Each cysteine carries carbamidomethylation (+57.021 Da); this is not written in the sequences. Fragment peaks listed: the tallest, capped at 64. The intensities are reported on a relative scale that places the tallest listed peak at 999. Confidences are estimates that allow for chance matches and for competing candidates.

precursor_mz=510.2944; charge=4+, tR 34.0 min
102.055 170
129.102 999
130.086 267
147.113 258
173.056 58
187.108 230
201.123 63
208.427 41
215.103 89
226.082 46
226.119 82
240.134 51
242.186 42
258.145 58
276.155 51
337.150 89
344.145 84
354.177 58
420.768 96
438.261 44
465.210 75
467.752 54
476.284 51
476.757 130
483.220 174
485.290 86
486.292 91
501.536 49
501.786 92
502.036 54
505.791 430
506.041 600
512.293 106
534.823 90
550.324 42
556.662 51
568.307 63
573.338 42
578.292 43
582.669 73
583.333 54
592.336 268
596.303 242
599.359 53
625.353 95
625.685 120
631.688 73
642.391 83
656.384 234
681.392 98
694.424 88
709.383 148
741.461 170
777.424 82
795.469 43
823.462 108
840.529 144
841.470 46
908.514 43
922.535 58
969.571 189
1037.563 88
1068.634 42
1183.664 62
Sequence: ENKELLKDVEVVRPLEK
ID confidence: 0.99
Calculated monoisotopic mass: 2037.1470 Da | Matched intensity: 73% | Cleavages seen: 10 of 16 | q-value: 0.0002 | Protein: Nestin (NES, P48681) | Protein's organism: Homo sapiens | Precursor neutral mass: 2037.148 Da | Order taken from the database: E1-L6, P14-L15
Ion assignments:
102.055: a1
129.102: y1-H2O
130.086: y1-NH3
147.113: y1
187.108: internal-DV-CO
215.103: internal-DV
226.082: b2-H2O
242.186: internal-LK
258.145: y2-H2O
276.155: y2
344.145: internal-DVE
354.177: b3-H2O
420.768: y7^2
476.284: y8-H2O^2
476.757: b8-H2O^2
483.220: b4-H2O
485.290: y8^2
486.292: y4
505.791: parent-H2O^4
506.041: parent-NH3^4
534.823: y9^2
583.333: y10-H2O^2
592.336: y10^2
596.303: b5-H2O
642.391: y5
656.384: y11^2
709.383: b6-H2O
741.461: y6
840.529: y7
969.571: y8
1068.634: y9
1183.664: y10

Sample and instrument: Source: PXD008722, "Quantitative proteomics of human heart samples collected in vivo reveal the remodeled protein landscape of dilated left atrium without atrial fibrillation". Biological source: Homo sapiens. Sample details: material: right atrium biopsy; clinical group: mitral valve regurgitation; fraction: 9. enzyme=trypsin. Peptides were fragmented with HCD and the spectra were recorded on Q Exactive.